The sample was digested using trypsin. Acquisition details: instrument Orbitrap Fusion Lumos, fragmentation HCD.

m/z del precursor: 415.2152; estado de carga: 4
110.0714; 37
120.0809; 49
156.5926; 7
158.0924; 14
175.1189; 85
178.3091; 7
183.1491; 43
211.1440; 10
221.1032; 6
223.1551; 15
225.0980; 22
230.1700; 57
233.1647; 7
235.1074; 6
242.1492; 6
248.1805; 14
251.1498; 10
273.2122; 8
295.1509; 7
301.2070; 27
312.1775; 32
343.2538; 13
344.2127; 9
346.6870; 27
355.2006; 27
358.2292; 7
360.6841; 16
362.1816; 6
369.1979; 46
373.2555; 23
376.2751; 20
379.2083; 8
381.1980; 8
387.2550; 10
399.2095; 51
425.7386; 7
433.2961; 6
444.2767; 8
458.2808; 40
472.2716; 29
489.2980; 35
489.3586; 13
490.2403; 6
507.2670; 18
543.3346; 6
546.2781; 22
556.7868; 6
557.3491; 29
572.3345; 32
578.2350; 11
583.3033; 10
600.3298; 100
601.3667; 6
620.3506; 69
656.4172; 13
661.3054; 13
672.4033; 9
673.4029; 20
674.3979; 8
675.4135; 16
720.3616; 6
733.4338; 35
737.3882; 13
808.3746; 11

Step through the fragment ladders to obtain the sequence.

Since the precursor at m/z 415.2152 has charge 4+, its neutral mass is 1656.832 Da.

y series, reading in from the C-terminus, initial value water plus a proton (19.018):
y1 175.1189: +156.1011 = R
y2 312.1775: +137.0586 = H
y3 399.2095: +87.0320 = S
y4 546.2781: +147.0686 = F
y5 661.3054: +115.0273 = D
y6 808.3746: +147.0692 = F
Delta (MH+ - last y): 849.46 = an unread stretch

The b series is read from the N-terminus and starts from a proton (1.007):
b1 301.2070: +300.1997 = A with the terminal +229.16
b3 472.2716: +171.0646 = a gap (could be G + N, in either order)
b4 600.3298: +128.0582 = Q
b5 737.3882: +137.0584 = H

Across the two ladders, b 737.3882 to the complement of y 808.3746: 113.08 = L/I

Sequence with mass gaps: [+229.1629]-A<gap 171.0646>QHLFDFSHR. Mass does not tell L from I, so L stands for either.

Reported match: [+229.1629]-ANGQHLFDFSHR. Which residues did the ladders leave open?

Gap 171.0646 -> NG (171.064)
The whole peptide comes to 1656.832 Da, against 1656.832 measured.

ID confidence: 98%
Assignments: 110.0714: immonium H, 120.0809: immonium F, 156.5926: y2++, 158.0924: y1-NH3, 175.1189: y1, 221.1032: y5+++, 223.1551: internal HL-CO, 225.0980: internal SH, 230.1700: whole tag, 235.1074: internal FS, 251.1498: internal HL, 273.2122: a1, 295.1509: y2-NH3, 301.2070: b1, 312.1775: y2, 360.6841: b5-NH3++, 369.1979: b5++, 379.2083: internal QHL, 381.1980: y3-H2O, 387.2550: a2, 399.2095: y3, 425.7386: b6++, 444.2767: a3, 472.2716: b3, 546.2781: y4, 556.7868: b8++, 572.3345: a4, 583.3033: b4-NH3, 600.3298: b4, 661.3054: y5, 720.3616: b5-NH3, 737.3882: b5, 808.3746: y6